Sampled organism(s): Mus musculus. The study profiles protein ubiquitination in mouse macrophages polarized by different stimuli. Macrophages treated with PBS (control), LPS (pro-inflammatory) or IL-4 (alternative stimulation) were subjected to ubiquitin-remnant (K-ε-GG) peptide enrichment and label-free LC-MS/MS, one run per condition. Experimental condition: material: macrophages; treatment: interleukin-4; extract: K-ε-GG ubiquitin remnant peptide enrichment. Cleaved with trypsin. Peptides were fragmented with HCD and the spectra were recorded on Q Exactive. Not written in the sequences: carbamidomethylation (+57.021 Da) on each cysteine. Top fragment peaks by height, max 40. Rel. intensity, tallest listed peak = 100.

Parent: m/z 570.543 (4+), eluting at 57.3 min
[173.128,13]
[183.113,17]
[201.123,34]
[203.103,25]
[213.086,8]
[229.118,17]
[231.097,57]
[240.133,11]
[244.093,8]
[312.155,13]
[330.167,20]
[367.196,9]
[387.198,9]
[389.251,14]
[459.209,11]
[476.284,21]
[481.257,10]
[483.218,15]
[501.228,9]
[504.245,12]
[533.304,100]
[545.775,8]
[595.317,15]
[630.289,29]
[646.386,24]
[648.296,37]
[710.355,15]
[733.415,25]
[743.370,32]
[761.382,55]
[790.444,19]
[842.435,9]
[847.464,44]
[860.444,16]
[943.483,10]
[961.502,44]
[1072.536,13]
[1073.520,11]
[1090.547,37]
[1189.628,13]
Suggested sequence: EKGADFLVTEVENGGSLGSK(gg)K
Confidence: 99%
Calculated mass: 2278.1441 Da; Bonds covered: 14 of 20; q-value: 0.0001; Taxon: Mus musculus; Stretches of unproven order: E1-D5, E12-N13, K20-K21
Marked peaks:
- internal VT-CO, 173.128
- internal VT-H2O, 183.113
- internal VT, 201.123
- internal TE-CO, 203.103
- internal TE-H2O, 213.086
- internal EV, 229.118
- internal TE, 231.097
- b2-H2O, 240.133
- internal EN, 244.093
- internal VTE-H2O, 312.155
- internal VTE, 330.167
- internal GSK(gg), 387.198
- y2, 389.251
- internal TEVE, 459.209
- y3, 476.284
- b9(2+), 481.257
- b5-H2O, 483.218
- b5, 501.228
- y4, 533.304
- b10(2+), 545.775
- b11(2+), 595.317
- b6-H2O, 630.289
- y5, 646.386
- b6, 648.296
- y13(2+), 710.355
- y6, 733.415
- b7-H2O, 743.370
- b7, 761.382
- y7, 790.444
- b8-H2O, 842.435
- y8, 847.464
- b8, 860.444
- b9-H2O, 943.483
- b9, 961.502
- b10-H2O, 1072.536
- b10-NH3, 1073.520
- b10, 1090.547
- b11, 1189.628